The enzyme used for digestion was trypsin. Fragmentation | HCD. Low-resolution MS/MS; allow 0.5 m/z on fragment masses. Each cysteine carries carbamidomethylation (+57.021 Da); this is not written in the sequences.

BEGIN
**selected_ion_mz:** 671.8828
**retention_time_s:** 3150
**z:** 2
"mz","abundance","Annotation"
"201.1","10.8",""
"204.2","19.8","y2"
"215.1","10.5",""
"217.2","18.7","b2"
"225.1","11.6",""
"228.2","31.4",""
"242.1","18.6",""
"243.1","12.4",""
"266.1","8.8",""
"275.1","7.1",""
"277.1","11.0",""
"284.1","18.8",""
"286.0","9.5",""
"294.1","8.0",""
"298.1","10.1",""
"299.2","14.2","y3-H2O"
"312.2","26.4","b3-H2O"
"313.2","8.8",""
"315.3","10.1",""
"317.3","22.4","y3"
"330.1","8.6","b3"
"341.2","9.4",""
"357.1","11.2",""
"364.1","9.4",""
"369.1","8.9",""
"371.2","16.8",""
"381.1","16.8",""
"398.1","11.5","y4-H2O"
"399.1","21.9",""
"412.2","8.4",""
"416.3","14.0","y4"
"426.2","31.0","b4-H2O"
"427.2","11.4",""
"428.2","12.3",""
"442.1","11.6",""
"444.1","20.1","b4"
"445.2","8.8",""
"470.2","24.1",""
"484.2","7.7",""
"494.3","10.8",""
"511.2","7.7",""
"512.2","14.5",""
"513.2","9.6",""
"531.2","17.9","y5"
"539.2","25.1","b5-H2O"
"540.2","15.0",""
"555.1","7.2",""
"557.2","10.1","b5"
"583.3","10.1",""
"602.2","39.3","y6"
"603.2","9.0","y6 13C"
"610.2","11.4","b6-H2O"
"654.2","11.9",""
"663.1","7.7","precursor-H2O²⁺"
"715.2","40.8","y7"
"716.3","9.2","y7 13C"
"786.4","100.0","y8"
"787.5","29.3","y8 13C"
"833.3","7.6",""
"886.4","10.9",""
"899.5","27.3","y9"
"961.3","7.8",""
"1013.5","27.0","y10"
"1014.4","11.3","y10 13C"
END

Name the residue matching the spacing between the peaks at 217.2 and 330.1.
The separation is 112.9, consistent with leucine or isoleucine (L/I) at residue mass 113.1.

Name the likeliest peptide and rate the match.
ESINIAIADVIGK
Estimated confidence: 99%

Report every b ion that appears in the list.
b2, b3, b4 and b5.

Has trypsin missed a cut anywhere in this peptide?
No, none.

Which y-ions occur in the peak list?
y2, y3, y4, y5, y6, y7, y8, y9 and y10.